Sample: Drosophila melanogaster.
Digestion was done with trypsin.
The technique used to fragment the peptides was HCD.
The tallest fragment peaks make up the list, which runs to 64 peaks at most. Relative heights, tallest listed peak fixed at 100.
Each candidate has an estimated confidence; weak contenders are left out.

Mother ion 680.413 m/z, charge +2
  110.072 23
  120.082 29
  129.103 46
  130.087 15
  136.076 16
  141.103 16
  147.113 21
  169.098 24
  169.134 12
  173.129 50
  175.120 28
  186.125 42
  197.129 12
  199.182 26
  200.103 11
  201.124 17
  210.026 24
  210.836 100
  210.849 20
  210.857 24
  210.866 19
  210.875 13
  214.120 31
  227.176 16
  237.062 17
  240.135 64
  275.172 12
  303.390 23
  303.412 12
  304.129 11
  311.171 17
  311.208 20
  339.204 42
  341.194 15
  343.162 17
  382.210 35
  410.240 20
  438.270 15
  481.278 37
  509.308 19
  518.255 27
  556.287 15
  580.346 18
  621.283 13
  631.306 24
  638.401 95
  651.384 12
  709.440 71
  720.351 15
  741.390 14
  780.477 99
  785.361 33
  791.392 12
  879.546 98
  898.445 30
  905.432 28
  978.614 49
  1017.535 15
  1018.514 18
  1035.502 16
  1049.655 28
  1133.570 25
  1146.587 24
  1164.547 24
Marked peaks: y1 +R = 175.120; y6 = 638.401; y7 +A = 709.440; y8 +A = 780.477; y9 +V = 879.546; y10 +V = 978.614; y11 +A = 1049.655; b3 +AAP = 240.135; b4 +A = 311.171; b5 +A = 382.210; b6 +V = 481.278; b7 +V = 580.346; b8 +A = 651.384; int PAAV = 339.204; int PAAVV = 438.270; int PAAVVA = 509.308
Proposed sequence: AAPAAVVAAPAPVVR (prob. 0.99)
Modified residues: none
Chemical formula: C62H106N18O16
Cleavages seen: 8 of 14
Source protein: RE04513p (Ccp84Ag, Q8MRD2)
Location: 124-138
Observed mass: 1358.811 Da
Cleavage: one end was not made by the enzyme
Stretches of unproven order: A1-P3, P10-V14